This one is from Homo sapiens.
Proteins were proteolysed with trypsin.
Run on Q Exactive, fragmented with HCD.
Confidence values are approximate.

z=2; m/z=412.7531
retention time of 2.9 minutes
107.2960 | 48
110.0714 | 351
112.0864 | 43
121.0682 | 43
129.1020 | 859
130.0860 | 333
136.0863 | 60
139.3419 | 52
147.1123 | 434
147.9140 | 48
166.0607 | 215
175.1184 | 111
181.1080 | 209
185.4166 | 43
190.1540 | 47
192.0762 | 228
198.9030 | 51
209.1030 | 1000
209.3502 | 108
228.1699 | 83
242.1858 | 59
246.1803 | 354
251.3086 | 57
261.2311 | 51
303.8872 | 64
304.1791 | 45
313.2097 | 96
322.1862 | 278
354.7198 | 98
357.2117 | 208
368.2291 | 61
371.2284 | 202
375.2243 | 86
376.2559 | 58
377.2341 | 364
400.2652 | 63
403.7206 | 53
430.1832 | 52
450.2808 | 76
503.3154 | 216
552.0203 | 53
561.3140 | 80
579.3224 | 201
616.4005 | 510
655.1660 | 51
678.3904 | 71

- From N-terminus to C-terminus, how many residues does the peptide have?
  It contains 7 residues.

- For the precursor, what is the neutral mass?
  In daltons, 823.492, from (m/z − 1.00728) × 2.

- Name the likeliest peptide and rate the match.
  1. AHLKQ[+0.9840]VK: firm, 99%

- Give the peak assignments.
  immonium H 110.0714; y1-H2O 129.1020; y1-NH3 130.0860; y1 147.1123; a2 181.1080; b2 209.1030; y2-H2O 228.1699; internal-LK 242.1858; y2 246.1803; b3-H2O 304.1791; b3 322.1862; y3-H2O 357.2117; internal-LKQ[+0.9840] 371.2284; y3 375.2243; y6++ 377.2341; b4 450.2808; y4 503.3154; b5-H2O 561.3140; b5 579.3224; y5 616.4005; b6 678.3904

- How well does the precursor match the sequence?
  The expected m/z is 412.7531, making the error +0.1 ppm.